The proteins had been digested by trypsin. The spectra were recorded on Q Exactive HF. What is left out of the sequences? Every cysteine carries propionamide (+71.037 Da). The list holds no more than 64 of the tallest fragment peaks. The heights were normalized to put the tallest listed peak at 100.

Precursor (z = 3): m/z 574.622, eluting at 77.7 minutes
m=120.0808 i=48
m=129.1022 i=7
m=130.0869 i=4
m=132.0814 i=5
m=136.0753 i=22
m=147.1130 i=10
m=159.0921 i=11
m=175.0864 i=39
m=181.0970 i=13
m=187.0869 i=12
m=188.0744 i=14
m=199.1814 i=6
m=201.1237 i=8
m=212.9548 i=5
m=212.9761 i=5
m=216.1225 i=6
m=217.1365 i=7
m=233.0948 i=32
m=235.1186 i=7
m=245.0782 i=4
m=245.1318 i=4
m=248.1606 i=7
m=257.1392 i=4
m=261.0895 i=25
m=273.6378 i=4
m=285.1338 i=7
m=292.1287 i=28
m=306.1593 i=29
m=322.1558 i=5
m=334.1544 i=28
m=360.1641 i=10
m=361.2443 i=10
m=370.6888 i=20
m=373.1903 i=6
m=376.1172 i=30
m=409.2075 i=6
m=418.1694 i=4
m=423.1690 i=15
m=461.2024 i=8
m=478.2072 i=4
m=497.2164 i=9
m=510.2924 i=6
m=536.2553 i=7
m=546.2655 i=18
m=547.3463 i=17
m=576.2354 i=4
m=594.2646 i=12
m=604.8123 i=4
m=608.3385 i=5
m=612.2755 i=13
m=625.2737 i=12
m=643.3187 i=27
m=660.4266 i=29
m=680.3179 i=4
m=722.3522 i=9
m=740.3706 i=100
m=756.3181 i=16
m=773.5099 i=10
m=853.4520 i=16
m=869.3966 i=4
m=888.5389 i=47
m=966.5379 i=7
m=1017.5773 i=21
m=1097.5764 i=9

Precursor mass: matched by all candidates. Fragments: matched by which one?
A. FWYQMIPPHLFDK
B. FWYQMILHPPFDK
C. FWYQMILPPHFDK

Candidate C. Counting the matched b and y ions gives 10 for A, 12 for B and 15 for C.

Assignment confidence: very strong
Fragment assignments:
147.11	y1
409.21	y3
546.27	y4
273.64	y4^2
643.32	y5
740.37	y6
370.69	y6^2
853.45	y7
966.54	y8
1097.58	y9
334.15	b2
497.22	b3
625.27	b4
756.32	b5
869.40	b6
129.10	y1-H2O
130.09	y1-NH3
604.81	y10-NH3^2
306.16	a2
217.14	internal-MI-CO
235.12	internal-PH
245.13	internal-MI
257.14	internal-HF-CO
285.13	internal-HF
292.13	internal-YQ
373.19	internal-QMI
423.17	internal-YQM
478.21	internal-WYQ
536.26	internal-YQMI
594.26	internal-PPHFD
120.08	F immonium
136.08	Y immonium
159.09	W immonium
Further peaks fit a co-eluting peptide: MEDILSVLTK [z=2] - y2 248.16, b2 261.09, y3 361.24, b3 376.12, y5 547.35, y6 660.43, y7 773.51, y8 888.54, y9 1017.58